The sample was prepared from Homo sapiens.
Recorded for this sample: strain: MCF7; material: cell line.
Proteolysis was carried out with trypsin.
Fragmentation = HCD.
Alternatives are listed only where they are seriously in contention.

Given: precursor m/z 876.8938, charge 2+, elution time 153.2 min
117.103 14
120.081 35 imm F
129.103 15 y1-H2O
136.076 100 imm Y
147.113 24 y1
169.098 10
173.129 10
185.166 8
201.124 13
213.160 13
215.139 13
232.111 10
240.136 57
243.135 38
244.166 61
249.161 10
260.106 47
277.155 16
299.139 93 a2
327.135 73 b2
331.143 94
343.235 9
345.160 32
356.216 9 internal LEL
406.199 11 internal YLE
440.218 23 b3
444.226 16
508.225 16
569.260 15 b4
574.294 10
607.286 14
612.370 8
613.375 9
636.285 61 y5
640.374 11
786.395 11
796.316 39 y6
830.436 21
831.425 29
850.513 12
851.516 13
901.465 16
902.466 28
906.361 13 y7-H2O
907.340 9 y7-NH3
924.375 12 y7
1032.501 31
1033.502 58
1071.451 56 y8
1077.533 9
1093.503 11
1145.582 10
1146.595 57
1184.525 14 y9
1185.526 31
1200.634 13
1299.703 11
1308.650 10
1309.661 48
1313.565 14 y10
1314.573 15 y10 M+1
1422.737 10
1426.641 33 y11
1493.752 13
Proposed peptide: YYLELFQC[Carbamidomethyl]PTC[Carbamidomethyl]MK (99%)
Mods: carbamidomethylation on C8 and carbamidomethylation on C11 | Elemental formula: C79H117N17O22S3 | Monoisotopic mass: 1751.7721 Da | Precursor error: +0.5 ppm | Matched intensity: 40% | From protein: SMC5-SMC6 complex localization factor protein 1 (SLF1, Q9BQI6) | Location: 488-500 | Species: Homo sapiens | Residues the ladder does not order: P9-M12